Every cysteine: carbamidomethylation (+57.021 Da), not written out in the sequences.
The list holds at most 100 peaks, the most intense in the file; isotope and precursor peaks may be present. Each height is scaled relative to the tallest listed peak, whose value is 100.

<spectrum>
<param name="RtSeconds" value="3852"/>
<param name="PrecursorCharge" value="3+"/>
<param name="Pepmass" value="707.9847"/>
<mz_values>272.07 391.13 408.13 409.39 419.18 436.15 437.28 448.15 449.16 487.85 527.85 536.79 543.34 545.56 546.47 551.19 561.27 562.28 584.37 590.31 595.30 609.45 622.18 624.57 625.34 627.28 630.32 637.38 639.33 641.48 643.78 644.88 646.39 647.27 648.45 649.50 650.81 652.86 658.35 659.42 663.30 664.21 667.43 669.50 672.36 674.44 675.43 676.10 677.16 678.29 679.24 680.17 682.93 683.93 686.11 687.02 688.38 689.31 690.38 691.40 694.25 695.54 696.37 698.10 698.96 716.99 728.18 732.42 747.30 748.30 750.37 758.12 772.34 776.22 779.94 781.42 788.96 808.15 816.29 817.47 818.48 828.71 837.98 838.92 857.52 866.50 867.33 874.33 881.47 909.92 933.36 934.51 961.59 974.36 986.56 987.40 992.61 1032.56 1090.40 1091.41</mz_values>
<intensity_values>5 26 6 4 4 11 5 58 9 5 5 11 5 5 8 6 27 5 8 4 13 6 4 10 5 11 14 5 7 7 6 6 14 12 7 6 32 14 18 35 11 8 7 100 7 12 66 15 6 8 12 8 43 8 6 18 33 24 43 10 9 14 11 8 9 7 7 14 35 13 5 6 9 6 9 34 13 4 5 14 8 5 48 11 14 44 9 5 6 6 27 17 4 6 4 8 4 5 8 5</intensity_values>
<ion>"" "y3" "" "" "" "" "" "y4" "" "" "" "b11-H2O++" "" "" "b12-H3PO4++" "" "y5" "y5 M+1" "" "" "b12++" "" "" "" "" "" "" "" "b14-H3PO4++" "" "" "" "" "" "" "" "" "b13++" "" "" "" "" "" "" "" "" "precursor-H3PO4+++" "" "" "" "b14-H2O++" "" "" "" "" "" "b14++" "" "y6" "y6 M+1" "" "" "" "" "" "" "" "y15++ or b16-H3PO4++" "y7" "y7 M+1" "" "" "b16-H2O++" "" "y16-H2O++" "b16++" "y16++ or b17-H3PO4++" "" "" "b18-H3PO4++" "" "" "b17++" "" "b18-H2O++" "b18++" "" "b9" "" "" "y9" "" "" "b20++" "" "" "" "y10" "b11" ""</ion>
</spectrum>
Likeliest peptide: SS[Phospho]PPPLSGASEVDAGELGSER
Est. probability: 0.75
Other contenders: SSPPPLS[Phospho]GASEVDAGELGSER (0.10); S[Phospho]SPPPLSGASEVDAGELGSER (0.10)
The fragments leave the site open.
Source protein: Protein C-mannosyl-transferase DPY19L1 (Dpy19l1, A6X919)
Residues: 22-42
Neutral mass: 2120.932 Da

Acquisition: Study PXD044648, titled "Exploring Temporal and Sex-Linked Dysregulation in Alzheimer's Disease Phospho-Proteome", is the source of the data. This one is from Mus musculus. Sample conditions: material: hippocampus; time: 9 months of age; extract: TiO2-enriched phosphopeptides. The enzyme used for digestion was trypsin. The measurements used LTQ Orbitrap Elite as the mass spectrometer and CID for fragmentation. The fragment scans are low resolution (about ±0.5 m/z).